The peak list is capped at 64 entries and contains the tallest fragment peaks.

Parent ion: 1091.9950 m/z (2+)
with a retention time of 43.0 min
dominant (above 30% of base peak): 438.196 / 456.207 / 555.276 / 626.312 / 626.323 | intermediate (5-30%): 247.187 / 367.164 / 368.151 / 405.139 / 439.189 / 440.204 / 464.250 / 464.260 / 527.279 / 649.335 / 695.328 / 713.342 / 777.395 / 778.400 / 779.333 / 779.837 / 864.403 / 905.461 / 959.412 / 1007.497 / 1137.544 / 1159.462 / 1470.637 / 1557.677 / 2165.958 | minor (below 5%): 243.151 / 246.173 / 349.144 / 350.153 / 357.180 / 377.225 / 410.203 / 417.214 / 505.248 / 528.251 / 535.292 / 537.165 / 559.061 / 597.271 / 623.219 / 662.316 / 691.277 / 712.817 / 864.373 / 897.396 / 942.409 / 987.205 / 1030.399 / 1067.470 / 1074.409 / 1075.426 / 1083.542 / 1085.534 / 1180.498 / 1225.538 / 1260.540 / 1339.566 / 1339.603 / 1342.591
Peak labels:
mz,ion
555.28,b6
438.20,b5-H2O
626.31,b7
456.21,b5
695.33,b8-H2O
367.16,b4-H2O
464.25,y4
439.19,b5-NH3
777.40,y7
959.41,b10
864.40,y16(2+)
1137.54,y10
1470.64,y13
1159.46,b12-H2O
649.34,y6
1557.68,y14
713.34,b8
779.84,y14(2+) 13C
905.46,y8
779.33,y14(2+)
368.15,b4-NH3
377.23,y3
1339.60,y12
535.29,y5
1260.54,b13-H2O
What it could be:
  [Gln->pyro-Glu]-QVSSAVASMDSMTQQNASMVK, very high
Chemical formula: C87H147N25O34S3 | Precursor mass error: +2.3 ppm | Explained intensity: 63% | Bonds covered: 13 of 20 | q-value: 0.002 | Taxon: Caulobacter vibrioides | Measured neutral mass: 2181.975 Da | Order not shown by the fragments: Q1-A5, M12-T13, M19-K21

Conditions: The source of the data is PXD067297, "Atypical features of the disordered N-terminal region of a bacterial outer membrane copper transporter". Organism of origin: Caulobacter vibrioides NA1000. Experimental condition: strain: NA1000; medium: PYE. Peptides were produced with trypsin as the protease. The measurements were made on timsTOF Pro.